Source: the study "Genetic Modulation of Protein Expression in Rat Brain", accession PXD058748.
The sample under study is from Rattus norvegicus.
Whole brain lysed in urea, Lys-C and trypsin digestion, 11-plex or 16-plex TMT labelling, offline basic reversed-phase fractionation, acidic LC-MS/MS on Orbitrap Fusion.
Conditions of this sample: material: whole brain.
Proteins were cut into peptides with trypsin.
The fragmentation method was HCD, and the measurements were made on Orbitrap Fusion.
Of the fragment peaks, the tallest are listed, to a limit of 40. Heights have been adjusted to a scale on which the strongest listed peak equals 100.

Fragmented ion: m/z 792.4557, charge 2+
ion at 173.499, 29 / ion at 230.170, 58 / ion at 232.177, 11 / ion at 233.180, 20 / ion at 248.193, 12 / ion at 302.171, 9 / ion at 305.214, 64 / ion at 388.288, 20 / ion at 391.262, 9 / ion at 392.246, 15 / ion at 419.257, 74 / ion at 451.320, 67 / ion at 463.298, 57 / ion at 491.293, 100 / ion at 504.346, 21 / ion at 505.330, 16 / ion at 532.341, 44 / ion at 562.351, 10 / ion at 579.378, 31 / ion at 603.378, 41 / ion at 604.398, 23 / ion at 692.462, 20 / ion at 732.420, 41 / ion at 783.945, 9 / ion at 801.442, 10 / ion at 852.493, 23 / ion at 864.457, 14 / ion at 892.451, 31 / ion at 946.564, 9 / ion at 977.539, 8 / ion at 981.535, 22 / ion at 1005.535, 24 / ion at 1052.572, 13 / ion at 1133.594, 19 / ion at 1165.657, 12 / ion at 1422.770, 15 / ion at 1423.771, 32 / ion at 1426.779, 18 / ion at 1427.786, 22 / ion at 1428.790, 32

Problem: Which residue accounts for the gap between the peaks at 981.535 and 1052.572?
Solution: It works out to 71.037, which fits alanine (A) (residue mass 71.037).

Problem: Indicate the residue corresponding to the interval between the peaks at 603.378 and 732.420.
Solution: Here the gap is 129.042, a match for glutamate (E) with its residue mass of 129.043.

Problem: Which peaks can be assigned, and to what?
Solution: 419.257: b1, 451.320: y1, 305.214: tag ion, 532.341: b2, 603.378: b3, 732.420: b4, 892.451: b5, 579.378: y2, 1005.535: b6, 852.493: y4, 981.535: y5, 504.346: a2, 692.462: y3, 1133.594: b7, 864.457: a5, 1052.572: y6, 1165.657: y7, 562.351: y2-NH3, 783.945: precursor-NH3 2+, 391.262: a1, 977.539: a6

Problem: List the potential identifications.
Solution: (tmtpro)-NLAEC(cam)LQK(tmtpro) (99%)